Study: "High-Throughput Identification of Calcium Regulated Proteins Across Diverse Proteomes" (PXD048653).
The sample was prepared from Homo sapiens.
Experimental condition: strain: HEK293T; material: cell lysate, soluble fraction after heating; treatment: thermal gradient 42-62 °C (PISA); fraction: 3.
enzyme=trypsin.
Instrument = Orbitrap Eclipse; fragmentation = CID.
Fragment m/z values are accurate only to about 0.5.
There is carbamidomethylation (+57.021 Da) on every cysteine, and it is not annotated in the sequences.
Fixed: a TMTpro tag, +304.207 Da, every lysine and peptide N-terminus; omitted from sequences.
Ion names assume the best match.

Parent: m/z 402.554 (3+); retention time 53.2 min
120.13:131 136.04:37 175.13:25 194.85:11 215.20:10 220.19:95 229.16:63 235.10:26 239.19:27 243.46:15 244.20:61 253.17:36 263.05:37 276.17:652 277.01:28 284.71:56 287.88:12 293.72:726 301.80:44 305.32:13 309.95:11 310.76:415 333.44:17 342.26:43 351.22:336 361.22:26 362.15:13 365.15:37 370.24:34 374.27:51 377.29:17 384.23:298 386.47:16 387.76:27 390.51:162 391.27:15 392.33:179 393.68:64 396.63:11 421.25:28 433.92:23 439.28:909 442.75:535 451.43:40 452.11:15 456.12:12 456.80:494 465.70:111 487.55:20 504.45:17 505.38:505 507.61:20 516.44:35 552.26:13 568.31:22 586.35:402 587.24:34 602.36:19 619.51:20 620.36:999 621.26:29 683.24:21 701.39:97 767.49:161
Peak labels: 620.36 -> b3, 439.28 -> y3, 293.72 -> y4 2+, 276.17 -> y2, 505.38 -> b2, 456.80 -> b5-H2O 2+, 310.76 -> b3 2+, 586.35 -> y4, 351.22 -> y5 2+, 384.23 -> b4 2+, 392.33 -> b1, 767.49 -> b4, 120.13 -> immonium F, 465.70 -> b5 2+, 701.39 -> y5, 220.19 -> y3 2+, 342.26 -> y5-H2O 2+, 136.04 -> immonium Y, 516.44 -> b6 2+, 587.24 -> y4 13C, 621.26 -> b3 13C, 421.25 -> y3-H2O, 175.13 -> y1, 568.31 -> y4-H2O
Candidate: SLDFYTR - 99%
Chemical formula: C49[13C]7H85N11[15N]2O16
Monoisotopic mass: 1204.6413 Da
Cleavages seen: 6 of 6
From protein: Lactoylglutathione lyase (GLO1, Q04760)
Neutral mass: 1204.640 Da
Residues whose order the peaks leave open: none